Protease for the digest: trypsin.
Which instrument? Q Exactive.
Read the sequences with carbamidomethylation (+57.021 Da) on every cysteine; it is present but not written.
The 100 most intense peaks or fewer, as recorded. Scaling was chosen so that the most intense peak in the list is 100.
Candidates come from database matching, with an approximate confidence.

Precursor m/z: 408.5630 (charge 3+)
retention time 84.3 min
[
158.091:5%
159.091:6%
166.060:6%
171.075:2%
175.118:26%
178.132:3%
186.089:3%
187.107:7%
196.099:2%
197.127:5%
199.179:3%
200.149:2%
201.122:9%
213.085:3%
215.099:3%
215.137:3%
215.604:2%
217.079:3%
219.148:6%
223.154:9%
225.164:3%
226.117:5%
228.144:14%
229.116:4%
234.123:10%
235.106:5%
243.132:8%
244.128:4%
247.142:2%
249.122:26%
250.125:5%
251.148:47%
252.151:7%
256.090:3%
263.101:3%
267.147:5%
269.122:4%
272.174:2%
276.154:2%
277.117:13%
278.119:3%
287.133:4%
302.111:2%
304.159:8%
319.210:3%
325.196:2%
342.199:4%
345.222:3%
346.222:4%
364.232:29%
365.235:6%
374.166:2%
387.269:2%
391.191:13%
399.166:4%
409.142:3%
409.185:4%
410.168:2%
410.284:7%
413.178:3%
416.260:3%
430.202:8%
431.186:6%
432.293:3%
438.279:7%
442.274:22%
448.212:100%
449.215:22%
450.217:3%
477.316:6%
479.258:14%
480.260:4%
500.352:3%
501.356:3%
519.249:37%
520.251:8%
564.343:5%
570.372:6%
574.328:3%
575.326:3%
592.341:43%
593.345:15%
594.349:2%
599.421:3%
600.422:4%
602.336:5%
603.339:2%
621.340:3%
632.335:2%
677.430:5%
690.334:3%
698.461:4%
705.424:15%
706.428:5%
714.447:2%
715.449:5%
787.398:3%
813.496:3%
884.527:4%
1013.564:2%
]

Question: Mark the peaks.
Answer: 175.118 = y1; 304.159 = y2; 391.191 = y3; 196.099 = y3^2; 448.212 = y4; 519.249 = y5; 632.335 = y6; 251.148 = b2; 364.232 = b3; 477.316 = b4; 592.341 = b5; 705.424 = b6; 158.091 = y1-NH3; 287.133 = y2-NH3; 374.166 = y3-NH3; 430.202 = y4-H2O; 431.186 = y4-NH3; 215.604 = y4-H2O^2; 346.222 = b3-H2O; 574.328 = b5-H2O; 223.154 = a2; 564.343 = a5; 677.430 = a6; 201.122 = internal-ID-CO; 217.079 = internal-SE; 229.116 = internal-ID; 342.199 = internal-LID; 479.258 = internal-HLID; 252.151 = b2 M+1; 365.235 = b3 M+1; 449.215 = y4 M+1; 450.217 = y4 M+2; 480.260 = internal-HLID M+1; 520.251 = y5 M+1; 593.345 = b5 M+1; 594.349 = b5 M+2; 706.428 = b6 M+1

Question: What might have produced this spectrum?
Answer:
1. LHLIDLAGSER - 99%

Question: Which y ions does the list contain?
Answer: y1, y2, y3, y4, y5 and y6.